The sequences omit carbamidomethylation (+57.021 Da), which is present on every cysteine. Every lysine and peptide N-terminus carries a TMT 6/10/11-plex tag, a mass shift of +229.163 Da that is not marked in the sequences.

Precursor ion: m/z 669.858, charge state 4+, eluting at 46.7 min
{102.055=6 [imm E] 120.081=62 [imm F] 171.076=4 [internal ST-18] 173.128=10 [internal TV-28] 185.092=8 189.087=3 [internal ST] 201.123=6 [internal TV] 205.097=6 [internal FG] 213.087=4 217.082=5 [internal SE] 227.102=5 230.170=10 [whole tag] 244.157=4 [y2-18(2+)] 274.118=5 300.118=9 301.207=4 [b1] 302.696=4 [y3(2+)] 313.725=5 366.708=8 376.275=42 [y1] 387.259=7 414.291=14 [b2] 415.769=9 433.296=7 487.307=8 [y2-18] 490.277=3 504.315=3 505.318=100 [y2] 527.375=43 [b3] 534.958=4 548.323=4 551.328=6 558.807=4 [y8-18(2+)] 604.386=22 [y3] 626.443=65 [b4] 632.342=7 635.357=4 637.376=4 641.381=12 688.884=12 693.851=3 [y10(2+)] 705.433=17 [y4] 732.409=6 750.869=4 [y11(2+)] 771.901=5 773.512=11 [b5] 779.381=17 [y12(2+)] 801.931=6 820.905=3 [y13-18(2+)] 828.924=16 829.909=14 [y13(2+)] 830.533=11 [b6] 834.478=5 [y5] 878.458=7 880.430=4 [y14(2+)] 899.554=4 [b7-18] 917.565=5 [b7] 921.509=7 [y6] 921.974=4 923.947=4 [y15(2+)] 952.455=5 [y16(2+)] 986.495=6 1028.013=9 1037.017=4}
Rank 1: ALIVFGSTTGNTENVSETVEK plus a sodium ion in place of a proton (+21.982 Da), site not determined (0.90)
Neutral mass: 2675.403 Da

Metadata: The sample was prepared from Oceanidesulfovibrio marinus. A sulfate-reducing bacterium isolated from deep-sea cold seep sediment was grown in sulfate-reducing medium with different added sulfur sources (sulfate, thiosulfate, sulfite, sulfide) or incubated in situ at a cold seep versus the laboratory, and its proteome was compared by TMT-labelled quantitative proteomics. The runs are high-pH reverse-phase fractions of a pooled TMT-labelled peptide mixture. Conditions of this sample: run type: fraction series; strain: CS1; material: cells. Proteolytic enzyme: trypsin. Fragmentation was carried out by HCD, with Q Exactive Plus as the instrument.